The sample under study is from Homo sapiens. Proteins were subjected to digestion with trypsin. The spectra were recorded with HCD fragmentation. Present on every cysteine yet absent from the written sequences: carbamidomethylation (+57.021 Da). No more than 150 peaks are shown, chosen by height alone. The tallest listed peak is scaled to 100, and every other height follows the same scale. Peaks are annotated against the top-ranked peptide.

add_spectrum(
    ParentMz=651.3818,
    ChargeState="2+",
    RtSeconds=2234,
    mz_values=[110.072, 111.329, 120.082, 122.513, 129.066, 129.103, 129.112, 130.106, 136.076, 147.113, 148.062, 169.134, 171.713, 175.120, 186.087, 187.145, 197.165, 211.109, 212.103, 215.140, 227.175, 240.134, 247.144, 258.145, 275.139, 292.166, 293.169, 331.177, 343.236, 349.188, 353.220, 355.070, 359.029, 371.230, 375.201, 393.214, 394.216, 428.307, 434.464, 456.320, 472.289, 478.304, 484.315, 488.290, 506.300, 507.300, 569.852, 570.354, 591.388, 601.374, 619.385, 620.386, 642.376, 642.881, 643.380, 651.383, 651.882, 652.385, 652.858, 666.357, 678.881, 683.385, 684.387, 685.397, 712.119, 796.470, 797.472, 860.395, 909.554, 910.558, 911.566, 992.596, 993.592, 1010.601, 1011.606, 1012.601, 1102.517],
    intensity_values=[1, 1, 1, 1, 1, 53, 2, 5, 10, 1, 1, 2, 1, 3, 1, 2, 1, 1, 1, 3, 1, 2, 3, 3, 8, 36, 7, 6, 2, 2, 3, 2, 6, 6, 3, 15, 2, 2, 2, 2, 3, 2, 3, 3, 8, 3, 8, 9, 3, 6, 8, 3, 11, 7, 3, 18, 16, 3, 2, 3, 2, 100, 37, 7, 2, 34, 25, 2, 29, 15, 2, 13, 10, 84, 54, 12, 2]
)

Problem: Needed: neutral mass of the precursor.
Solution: 1300.749 Da, where the mass equals 2 times (m/z − 1.00728).

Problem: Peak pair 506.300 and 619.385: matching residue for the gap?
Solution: The spacing of 113.085 matches leucine or isoleucine (L/I), whose residue mass is 113.084.

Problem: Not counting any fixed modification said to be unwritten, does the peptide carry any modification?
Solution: Nope.

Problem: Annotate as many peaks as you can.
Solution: 175.12 is y1 +R; 472.29 is y4 +PLS; 683.39 is y6 +PN; 796.47 is y7 +L; 909.55 is y8 +I; 1010.60 is y9 +T; 569.85 is y10²⁺ +K; 292.17 is b2 +YK; 393.21 is b3 +T; 506.30 is b4 +I; 619.39 is b5 +L; 666.36 is y6-NH3; 992.60 is y9-H2O; 275.14 is b2-NH3; 375.20 is b3-H2O; 488.29 is b4-H2O; 601.37 is b5-H2O; 478.30 is a4; 591.39 is a5; 642.38 is prec-H2O²⁺; 651.38 is prec²⁺; 187.15 is internal-TI-CO; 212.10 is internal-PN; 215.14 is internal-TI; 227.18 is internal-IL; 343.24 is internal-KTI; 456.32 is internal-KTIL; 129.11 is R immonium; 136.08 is Y immonium; 293.17 is b2 M+1; 394.22 is b3 M+1; 507.30 is b4 M+1; 570.35 is y10²⁺ M+1; 620.39 is b5 M+1; 642.88 is prec-H2O²⁺ M+1; 643.38 is prec-H2O²⁺ M+2; 651.88 is prec²⁺ M+1; 652.39 is prec²⁺ M+2; 684.39 is y6 M+1; 797.47 is y7 M+1; 910.56 is y8 M+1; 911.57 is y8 M+2; 993.59 is y9-H2O M+1; 1011.61 is y9 M+1; 1012.60 is y9 M+2

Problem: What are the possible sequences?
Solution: YKTILPNPLSR
Certainty: very high, 99%